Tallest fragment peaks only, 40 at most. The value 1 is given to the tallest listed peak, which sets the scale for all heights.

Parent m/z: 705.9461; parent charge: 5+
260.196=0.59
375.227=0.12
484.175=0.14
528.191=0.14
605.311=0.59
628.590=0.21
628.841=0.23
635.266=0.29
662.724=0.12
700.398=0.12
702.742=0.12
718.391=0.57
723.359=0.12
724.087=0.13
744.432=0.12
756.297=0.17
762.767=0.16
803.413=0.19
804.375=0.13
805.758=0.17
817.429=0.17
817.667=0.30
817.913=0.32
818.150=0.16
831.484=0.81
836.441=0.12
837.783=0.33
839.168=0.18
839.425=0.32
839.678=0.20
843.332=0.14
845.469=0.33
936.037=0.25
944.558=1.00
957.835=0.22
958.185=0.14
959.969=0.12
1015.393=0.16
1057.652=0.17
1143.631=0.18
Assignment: DGSGDSHPDFPEDADIDLKDVDKILLITEDLK
P(correct): 0.90
Elemental formula: C153H241N37O58; Monoisotopic mass: 3524.7046 Da; Error: -3.0 ppm; Measured neutral mass: 3524.694 Da; Order taken from the database: D1-F10, P11-D13, D15-I16, D17-K23, T28-E29, L31-K32
Assignments: y2 +LK = 260.20; y3 +D = 375.23; y5 +TE = 605.31; y6 +I = 718.39; y7 +L = 831.48; y8 +L = 944.56; y9 +I = 1057.65; y16^2 = 936.04; y18^3 +DI = 700.40; y19^3 +A = 724.09; y22^3 +PED = 837.78; b10 = 1015.39; b15-H2O^2 = 762.77; internal PEDAD = 528.19

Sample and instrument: Taxonomy: Cricetulus griseus. The sample: strain: CHO-K1 (monoclonal antibody producing); material: cells; medium: SFM-II; treatment: 37 °C (no shift). Protease for the digest: trypsin. Fragment spectra were generated by HCD and measured on Orbitrap Eclipse.